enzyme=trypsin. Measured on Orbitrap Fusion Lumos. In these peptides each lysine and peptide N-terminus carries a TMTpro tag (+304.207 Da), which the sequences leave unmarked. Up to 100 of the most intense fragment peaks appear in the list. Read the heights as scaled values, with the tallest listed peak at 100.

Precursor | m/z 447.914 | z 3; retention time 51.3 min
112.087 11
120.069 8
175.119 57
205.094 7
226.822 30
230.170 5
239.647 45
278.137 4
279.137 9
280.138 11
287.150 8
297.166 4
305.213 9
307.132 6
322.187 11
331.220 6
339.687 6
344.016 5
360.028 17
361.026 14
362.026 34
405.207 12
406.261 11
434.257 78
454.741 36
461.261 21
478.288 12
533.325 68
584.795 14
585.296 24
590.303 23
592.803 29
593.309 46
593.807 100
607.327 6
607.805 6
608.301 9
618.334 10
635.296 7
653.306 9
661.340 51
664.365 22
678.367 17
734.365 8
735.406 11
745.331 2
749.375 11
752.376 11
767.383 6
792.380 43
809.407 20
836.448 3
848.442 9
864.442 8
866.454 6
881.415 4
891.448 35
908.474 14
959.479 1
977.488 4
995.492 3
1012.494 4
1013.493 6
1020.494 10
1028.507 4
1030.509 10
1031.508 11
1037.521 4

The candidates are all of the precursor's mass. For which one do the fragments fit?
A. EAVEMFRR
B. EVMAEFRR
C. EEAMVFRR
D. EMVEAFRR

B
Matched b and y ions: 8 for A, 16 for B, 8 for C and 11 for D.

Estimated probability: 0.99
Peaks accounted for:
mz,ion
112.087,imm(R-NH3)
175.119,y1
239.647,y3^2
305.213,whole tag
331.220,y2
339.687,y5^2
405.207,y6^2
406.261,a1
434.257,b1
454.741,y7^2
461.261,y3-NH3
478.288,y3
533.325,b2
590.303,y4-NH3
607.327,y4
661.340,y5-NH3
664.365,b3
678.367,y5
735.406,b4
792.380,y6-NH3
809.407,y6
836.448,a5
864.442,b5
891.448,y7-NH3
908.474,y7